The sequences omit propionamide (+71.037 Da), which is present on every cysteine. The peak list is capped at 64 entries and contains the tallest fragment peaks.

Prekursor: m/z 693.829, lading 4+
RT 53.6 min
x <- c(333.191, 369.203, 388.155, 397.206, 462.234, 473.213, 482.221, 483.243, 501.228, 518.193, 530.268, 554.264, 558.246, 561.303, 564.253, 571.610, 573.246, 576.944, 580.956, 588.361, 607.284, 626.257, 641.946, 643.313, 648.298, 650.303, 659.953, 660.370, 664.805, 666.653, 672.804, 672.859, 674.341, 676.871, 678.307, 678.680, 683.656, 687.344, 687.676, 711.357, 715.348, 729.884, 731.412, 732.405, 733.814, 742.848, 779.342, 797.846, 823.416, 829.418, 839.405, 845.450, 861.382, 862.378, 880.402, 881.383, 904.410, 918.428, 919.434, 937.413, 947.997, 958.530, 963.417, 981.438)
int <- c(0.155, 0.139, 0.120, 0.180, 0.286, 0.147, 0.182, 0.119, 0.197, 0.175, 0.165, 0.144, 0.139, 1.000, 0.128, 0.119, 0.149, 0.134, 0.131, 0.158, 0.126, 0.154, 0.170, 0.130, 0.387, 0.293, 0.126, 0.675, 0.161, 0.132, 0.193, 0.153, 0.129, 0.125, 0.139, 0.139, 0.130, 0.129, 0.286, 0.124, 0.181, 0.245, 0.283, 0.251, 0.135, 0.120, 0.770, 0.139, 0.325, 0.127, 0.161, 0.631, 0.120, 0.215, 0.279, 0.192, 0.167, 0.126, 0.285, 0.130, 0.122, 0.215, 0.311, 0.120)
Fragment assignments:
333.191  y3
462.234  y4
561.303  y5
660.370  y6
731.412  y7
845.450  y8
958.530  y9
672.859  y12++
729.884  y13++
501.228  b4
648.298  b5
779.342  b6
880.402  b7
981.438  b8
862.378  b7-H2O
963.417  b8-H2O
482.221  b8-H2O++
Top hit: KQEDFMTTM[Oxidation]DANEEKINAVVETGR
Confidence: very strong
Formula: C114H186N32O44S2; Calculated mass: 2771.2742 Da; Matched intensity: 45%; Cleavages seen: 14 of 23; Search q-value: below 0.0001; Protein: Spectrin beta chain, non-erythrocytic 1 (SPTBN1, Q01082); Species: Homo sapiens; Precursor neutral mass: 2771.287 Da; Stretches of unproven order: K1-D4, M9-A11, E13-K15, T22-R24

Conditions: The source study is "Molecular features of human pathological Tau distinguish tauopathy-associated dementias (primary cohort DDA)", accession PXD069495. Species: Homo sapiens. Cortex homogenised, sarkosyl-insoluble fraction isolated by ultracentrifugation, FASP trypsin digestion with acrylamide alkylation, C18 desalting; nanoElute C18 90 min gradient on timsTOF Pro in DDA-PASEF mode. Sample conditions: material: cerebral cortex; clinical group: Alzheimer disease; extract: sarkosyl-insoluble fraction. Proteins were subjected to digestion with trypsin. The spectra were recorded on timsTOF Pro.